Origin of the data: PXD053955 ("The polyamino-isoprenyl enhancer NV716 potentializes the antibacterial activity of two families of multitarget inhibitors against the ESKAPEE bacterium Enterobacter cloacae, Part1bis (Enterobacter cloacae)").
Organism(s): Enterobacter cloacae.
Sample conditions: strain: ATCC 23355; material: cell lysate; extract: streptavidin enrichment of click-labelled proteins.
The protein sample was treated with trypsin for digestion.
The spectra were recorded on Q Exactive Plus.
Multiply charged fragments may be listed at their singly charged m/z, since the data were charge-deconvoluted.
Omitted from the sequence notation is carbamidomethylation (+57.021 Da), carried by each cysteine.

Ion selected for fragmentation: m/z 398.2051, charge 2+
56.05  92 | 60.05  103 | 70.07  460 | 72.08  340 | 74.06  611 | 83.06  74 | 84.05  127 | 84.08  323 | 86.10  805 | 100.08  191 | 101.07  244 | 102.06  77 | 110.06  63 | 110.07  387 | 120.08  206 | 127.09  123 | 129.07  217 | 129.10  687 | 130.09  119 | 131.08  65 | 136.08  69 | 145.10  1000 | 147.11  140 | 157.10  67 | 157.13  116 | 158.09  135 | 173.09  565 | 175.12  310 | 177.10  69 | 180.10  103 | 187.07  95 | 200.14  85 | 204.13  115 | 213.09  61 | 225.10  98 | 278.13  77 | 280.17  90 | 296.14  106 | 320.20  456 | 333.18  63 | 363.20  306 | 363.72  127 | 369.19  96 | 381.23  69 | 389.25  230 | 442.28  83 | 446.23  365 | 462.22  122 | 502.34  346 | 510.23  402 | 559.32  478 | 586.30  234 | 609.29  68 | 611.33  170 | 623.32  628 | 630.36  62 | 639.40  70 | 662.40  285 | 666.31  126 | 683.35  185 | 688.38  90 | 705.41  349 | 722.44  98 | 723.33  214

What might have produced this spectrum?
TALM[+15.9949]TSR
Probability correct: 98%
Not ruled out: none close

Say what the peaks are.
m/z 60.05: imm. S
m/z 74.06: a1
m/z 86.10: imm. L/I
m/z 145.10: a2
m/z 158.09: y1-17
m/z 173.09: b2
m/z 175.12: y1
m/z 363.20: y3
m/z 446.23: y4-64
m/z 510.23: y4
m/z 559.32: y5-64
m/z 623.32: y5
m/z 630.36: y6-64

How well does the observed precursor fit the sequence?
Error 0.0 ppm vs. calculated m/z 398.2051.

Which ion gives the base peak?
m/z: 145.10 | Ion: a2 | Description: the first 2 residues (TA), charge 1+, minus CO

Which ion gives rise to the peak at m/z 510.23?
That peak, m/z 510.23, is y4: the last 4 residues (MTSR), charge 1+.